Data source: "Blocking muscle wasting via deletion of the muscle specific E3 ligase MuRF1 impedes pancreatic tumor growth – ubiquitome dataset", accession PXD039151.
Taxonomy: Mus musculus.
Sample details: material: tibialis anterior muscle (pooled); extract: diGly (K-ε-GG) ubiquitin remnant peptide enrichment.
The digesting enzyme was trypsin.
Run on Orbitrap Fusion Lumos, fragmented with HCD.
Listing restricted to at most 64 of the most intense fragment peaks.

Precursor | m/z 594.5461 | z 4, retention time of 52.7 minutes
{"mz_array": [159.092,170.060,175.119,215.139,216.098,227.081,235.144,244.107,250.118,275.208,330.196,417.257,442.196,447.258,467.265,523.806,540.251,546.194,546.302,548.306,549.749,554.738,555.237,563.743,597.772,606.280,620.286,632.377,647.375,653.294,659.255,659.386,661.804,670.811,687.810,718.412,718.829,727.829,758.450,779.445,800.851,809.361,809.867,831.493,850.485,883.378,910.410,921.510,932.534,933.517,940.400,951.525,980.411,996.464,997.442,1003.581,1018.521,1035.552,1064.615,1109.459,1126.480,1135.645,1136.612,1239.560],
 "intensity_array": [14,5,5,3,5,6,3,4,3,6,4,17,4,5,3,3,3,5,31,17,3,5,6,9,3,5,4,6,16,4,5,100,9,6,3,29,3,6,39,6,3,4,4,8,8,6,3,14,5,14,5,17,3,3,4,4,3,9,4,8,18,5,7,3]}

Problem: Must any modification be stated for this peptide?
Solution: Yes, report a diglycine remnant of ubiquitin on K19.

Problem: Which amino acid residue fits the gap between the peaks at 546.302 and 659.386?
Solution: A gap of 113.084 fits leucine or isoleucine (L/I), residue mass 113.084.

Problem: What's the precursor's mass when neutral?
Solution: Multiplying (m/z − 1.00728) by 4 gives a neutral mass of 2374.155 Da.

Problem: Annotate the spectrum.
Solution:
659.386	y4
758.450	y5
546.302	y3
1126.480	b11
417.257	y2
548.306	b5-H2O
921.510	y6
159.092	imm(W)
661.804	b13-H2O++
563.743	b11++
1035.552	y7
1109.459	b11-NH3
1136.612	y8
670.811	b13++
727.829	b14++
555.237	b11-NH3++
554.738	b11-H2O++
216.098	internal TN
175.119	y1
809.867	b15++ M+1
244.107	b2
809.361	b15++
997.442	b10
330.196	y4++
620.286	b12++
1239.560	b12
215.139	internal IT
980.411	b10-NH3
1018.521	y7-NH3
910.410	b9
800.851	b15-NH3++
718.829	b14-H2O++

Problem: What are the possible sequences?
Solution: WGPPKDDGGSEITNYVLEK(gg)R - confident, 99%

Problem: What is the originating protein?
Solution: Titin (Ttn, A2ASS6), residues 21886 to 21905.